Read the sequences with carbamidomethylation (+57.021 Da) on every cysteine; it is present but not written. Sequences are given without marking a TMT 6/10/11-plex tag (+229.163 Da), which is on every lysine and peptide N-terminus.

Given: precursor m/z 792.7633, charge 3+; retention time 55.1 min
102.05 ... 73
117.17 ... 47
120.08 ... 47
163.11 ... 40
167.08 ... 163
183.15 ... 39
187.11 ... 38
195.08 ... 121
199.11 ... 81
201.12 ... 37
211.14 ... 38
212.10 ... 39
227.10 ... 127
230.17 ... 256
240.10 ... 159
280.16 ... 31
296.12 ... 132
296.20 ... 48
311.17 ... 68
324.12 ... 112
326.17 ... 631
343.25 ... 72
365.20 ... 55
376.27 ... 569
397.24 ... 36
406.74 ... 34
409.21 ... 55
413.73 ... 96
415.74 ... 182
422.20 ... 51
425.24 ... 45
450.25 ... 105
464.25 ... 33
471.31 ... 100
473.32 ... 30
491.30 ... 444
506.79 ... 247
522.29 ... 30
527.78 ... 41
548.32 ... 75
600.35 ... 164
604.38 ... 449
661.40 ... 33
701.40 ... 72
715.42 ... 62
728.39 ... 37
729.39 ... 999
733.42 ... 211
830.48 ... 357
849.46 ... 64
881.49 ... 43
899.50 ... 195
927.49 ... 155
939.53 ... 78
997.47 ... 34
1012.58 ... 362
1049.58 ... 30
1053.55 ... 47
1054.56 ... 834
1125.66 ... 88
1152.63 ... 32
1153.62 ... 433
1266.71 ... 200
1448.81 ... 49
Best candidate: LQEEPLDVILS[+79.9663]PELDK [99%]
Calculated monoisotopic mass: 2375.2643 Da
Precursor error: +1.6 ppm
Intensity explained: 79%
Bonds covered: 14 of 15
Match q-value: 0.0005
Species: Danio rerio
Observed mass: 2375.268 Da
Residues whose order the peaks leave open: P5-L6
Fragment assignments: 102.05 is imm(E), 183.15 is PL-CO internal, 199.11 is EP-CO internal, 211.14 is PL internal, 227.10 is EP internal, 230.17 is whole tag, 326.17 is PLD internal, 343.25 is b1, 376.27 is y1, 406.74 is y5-H2O^2+, 415.74 is y5^2+, 425.24 is PLDV internal, 450.25 is y6-H3PO4^2+, 471.31 is b2, 491.30 is y2, 506.79 is y7-H3PO4^2+, 600.35 is b3, 604.38 is y3, 701.40 is a4, 715.42 is y4-H2O, 729.39 is b4, 733.42 is y4, 830.48 is y5, 899.50 is y6-H3PO4, 939.53 is b6, 997.47 is y6, 1012.58 is y7-H3PO4, 1054.56 is b7, 1125.66 is y8-H3PO4, 1153.62 is b8, 1266.71 is b9, 1448.81 is b11-H3PO4

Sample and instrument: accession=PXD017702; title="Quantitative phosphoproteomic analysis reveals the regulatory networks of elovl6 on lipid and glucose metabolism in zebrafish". This sample is of Danio rerio origin. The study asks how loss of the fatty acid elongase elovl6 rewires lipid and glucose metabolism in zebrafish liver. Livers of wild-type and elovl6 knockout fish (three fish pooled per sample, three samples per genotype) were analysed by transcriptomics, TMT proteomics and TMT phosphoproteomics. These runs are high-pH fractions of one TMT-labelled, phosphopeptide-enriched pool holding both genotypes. Sample conditions: material: liver; extract: IMAC phosphopeptide enrichment; tmt mix: wild type and elovl6 knockout livers. Proteins were cut into peptides with trypsin. The fragmentation method was HCD, and the measurements were made on Q Exactive Plus.